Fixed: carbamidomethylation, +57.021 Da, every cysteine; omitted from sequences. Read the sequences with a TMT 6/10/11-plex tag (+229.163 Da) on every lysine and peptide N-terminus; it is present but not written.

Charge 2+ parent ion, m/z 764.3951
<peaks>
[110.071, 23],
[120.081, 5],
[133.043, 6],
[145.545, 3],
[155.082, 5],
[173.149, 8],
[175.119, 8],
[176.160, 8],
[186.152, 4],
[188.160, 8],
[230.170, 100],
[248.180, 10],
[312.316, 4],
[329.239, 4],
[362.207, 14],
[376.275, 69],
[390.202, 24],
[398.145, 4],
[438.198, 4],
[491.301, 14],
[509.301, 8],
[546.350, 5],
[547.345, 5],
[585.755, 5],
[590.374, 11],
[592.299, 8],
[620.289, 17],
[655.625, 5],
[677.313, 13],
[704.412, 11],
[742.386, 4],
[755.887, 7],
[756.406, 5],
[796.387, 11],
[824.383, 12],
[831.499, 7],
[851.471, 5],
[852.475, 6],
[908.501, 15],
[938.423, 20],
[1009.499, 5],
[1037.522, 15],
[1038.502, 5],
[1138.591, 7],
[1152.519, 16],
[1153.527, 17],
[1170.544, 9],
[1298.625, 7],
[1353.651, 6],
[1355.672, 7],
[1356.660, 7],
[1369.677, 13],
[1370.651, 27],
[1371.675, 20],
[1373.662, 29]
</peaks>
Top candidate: CTEGFNVDK, high, 99%
Formula: C60[13C]8H108N14[15N]2O21S
Monoisotopic mass: 1526.7805 Da
Error: -3.2 ppm
Bond coverage: 7 of 8
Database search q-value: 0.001
From protein: Vitronectin (VTN, P04004)
Ion assignments:
<peaks>
[110.071, 23] "unknown",
[120.081, 5] "immonium F",
[133.043, 6] "immonium C(cam)",
[145.545, 3] "unknown",
[155.082, 5] "unknown",
[173.149, 8] "unknown",
[175.119, 8] "unknown",
[176.160, 8] "unknown",
[186.152, 4] "unknown",
[188.160, 8] "unknown",
[230.170, 100] "tag ion",
[248.180, 10] "unknown",
[312.316, 4] "unknown",
[329.239, 4] "unknown",
[362.207, 14] "a1",
[376.275, 69] "y1",
[390.202, 24] "b1",
[398.145, 4] "unknown",
[438.198, 4] "unknown",
[491.301, 14] "y2",
[509.301, 8] "unknown",
[546.350, 5] "unknown",
[547.345, 5] "unknown",
[585.755, 5] "unknown",
[590.374, 11] "y3",
[592.299, 8] "a3",
[620.289, 17] "b3",
[655.625, 5] "unknown",
[677.313, 13] "b4",
[704.412, 11] "y4",
[742.386, 4] "unknown",
[755.887, 7] "prec-NH3²⁺",
[756.406, 5] "unknown",
[796.387, 11] "a5",
[824.383, 12] "b5",
[831.499, 7] "unknown",
[851.471, 5] "unknown",
[852.475, 6] "unknown",
[908.501, 15] "y6",
[938.423, 20] "b6",
[1009.499, 5] "unknown",
[1037.522, 15] "unknown",
[1038.502, 5] "unknown",
[1138.591, 7] "y8",
[1152.519, 16] "b8",
[1153.527, 17] "b8 M+1",
[1170.544, 9] "unknown",
[1298.625, 7] "unknown",
[1353.651, 6] "unknown",
[1355.672, 7] "unknown",
[1356.660, 7] "unknown",
[1369.677, 13] "unknown",
[1370.651, 27] "unknown",
[1371.675, 20] "unknown",
[1373.662, 29] "unknown"
</peaks>

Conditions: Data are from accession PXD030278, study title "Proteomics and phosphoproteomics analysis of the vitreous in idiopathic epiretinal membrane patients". Biological source: Homo sapiens. The study characterizes the vitreous proteome and phosphoproteome of patients with idiopathic epiretinal membrane, compared with patients with idiopathic macular hole as controls, to find fibrosis-related biomarkers and therapeutic targets. Samples were TMT-labelled and pooled, with parallel reaction monitoring used for verification. Proteolysis was carried out with trypsin. The instrument in this experiment was Orbitrap Exploris 480; ions were fragmented by HCD.